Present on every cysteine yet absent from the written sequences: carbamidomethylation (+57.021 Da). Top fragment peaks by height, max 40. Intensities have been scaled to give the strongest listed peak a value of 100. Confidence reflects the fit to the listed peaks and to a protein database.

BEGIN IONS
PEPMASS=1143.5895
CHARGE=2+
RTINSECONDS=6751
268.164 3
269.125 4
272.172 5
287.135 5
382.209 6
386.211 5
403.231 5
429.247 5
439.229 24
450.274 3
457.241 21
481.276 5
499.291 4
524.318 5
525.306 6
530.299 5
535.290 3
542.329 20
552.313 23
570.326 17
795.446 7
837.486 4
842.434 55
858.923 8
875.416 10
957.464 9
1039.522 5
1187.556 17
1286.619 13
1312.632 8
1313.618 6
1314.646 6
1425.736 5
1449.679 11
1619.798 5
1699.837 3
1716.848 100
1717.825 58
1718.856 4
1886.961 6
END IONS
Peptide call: AAGSIGIPGLYVTEDPGAVDNAAK
Reliability: 90%
Runners-up: n/a
Modified residues: none
Theoretical neutral mass: 2285.1539 Da
Error: +4.6 ppm
Share of listed intensity explained: 73%
Bonds covered: 11 of 23
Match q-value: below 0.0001
Fragment assignments:
403.231: y4
842.434: y9
957.464: y10
1187.556: y12
1286.619: y13
1449.679: y14
1619.798: y16
1716.848: y17
858.923: y17++
1886.961: y19
287.135: b4
457.241: b6
570.326: b7
837.486: b10
386.211: y4-NH3
1699.837: y17-NH3
269.125: b4-H2O
382.209: b5-H2O
439.229: b6-H2O
552.313: b7-H2O
429.247: a6
542.329: a7
268.164: int(GIP)
530.299: int(PGLYV)

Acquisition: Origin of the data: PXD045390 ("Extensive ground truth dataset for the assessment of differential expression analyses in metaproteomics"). The peptides result from digestion with trypsin. Spectra were acquired by HCD fragmentation; the instrument was Orbitrap Exploris 480.